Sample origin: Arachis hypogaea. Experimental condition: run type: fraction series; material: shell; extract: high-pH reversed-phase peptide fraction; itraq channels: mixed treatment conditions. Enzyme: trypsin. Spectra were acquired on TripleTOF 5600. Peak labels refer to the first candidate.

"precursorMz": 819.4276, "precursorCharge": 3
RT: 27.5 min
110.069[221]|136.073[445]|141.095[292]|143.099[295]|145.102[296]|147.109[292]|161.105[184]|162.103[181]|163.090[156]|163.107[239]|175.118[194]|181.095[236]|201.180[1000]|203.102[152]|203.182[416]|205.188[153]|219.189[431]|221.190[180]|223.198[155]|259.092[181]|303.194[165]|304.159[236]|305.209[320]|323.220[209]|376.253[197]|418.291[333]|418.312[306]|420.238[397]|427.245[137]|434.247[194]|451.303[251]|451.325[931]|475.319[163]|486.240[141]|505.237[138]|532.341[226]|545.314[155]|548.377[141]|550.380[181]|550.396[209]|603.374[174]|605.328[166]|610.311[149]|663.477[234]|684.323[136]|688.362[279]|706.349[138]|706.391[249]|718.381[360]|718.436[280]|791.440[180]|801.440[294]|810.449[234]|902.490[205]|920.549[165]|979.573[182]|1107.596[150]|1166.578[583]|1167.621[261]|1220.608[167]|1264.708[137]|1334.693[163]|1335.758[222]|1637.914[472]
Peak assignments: y1 +K(itraq8) at 451.325 | y2 +V at 550.380 | y3 +L at 663.477 | y6 +DSN at 979.573 | b1 +(itraq8)-L at 418.291 | b2 +G at 475.319 | b3 +G at 532.341 | b4 +A at 603.374 | b9 at 1166.578 | y12-H2O^2 at 810.449 | b6-H2O at 801.440 | b7-H2O at 902.490
Candidate: (itraq8)-LGGADTTMDPTLDSNLVK(itraq8) (99%)
Calculated mass: 2455.3090 Da | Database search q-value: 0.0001 | Residues whose order the peaks leave open: D5-D9, P10-L12, D13-N15